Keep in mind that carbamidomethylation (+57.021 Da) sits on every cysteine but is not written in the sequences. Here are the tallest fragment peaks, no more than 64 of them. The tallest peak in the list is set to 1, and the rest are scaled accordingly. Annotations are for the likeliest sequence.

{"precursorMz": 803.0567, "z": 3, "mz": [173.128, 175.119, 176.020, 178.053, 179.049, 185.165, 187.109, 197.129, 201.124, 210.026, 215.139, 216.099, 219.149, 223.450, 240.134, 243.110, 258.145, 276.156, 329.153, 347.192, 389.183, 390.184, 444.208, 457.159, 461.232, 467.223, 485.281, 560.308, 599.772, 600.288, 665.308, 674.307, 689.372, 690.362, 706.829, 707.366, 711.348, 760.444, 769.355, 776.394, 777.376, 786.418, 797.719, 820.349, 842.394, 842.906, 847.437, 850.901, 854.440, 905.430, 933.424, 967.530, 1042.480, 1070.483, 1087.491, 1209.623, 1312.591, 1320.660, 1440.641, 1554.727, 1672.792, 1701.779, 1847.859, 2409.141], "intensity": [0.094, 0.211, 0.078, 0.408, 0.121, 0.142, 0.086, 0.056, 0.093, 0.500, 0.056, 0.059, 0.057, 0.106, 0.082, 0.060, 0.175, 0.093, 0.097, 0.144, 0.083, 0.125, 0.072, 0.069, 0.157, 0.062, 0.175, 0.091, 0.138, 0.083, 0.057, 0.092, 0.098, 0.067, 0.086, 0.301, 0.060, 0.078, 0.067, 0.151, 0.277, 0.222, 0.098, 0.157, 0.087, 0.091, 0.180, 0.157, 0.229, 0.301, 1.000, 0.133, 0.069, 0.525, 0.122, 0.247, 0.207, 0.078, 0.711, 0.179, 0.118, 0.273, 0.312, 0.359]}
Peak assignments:
276.156  y2
347.192  y3
461.232  y4
560.308  y5
707.366  y6
854.440  y7
967.530  y8
1209.623  y10
329.153  b2
820.349  b6
933.424  b7
467.223  b7 2+
1070.483  b8
599.772  b9 2+
1312.591  b10
1440.641  b11
777.376  b12 2+
850.901  b13 2+
1847.859  b14
258.145  y2-H2O
444.208  y4-NH3
689.372  y6-H2O
1320.660  y11-NH3
842.394  b13-NH3 2+
905.430  a7
243.110  int. QN
Putative peptide: [+43.0058]-ERPCSFIHQNQLFFVNAEK
Match confidence: probable
Mods: carbamylation on the N-terminus
Elemental formula: C107H159N31O31S
Monoisotopic mass: 2406.1539 Da
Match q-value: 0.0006
From protein: Coatomer subunit alpha (COP1, P53622)
Location: 326-344
Taxon: Saccharomyces cerevisiae

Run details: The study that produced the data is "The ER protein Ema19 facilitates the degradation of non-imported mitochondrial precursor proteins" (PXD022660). Organisms in this study: Chlamydomonas reinhardtii and Saccharomyces cerevisiae. The proteins underwent trypsin digestion. MS/MS acquired on Q Exactive HF. The peak lists were processed by MaxQuant, which moves fragments of known charge to their 1+ m/z.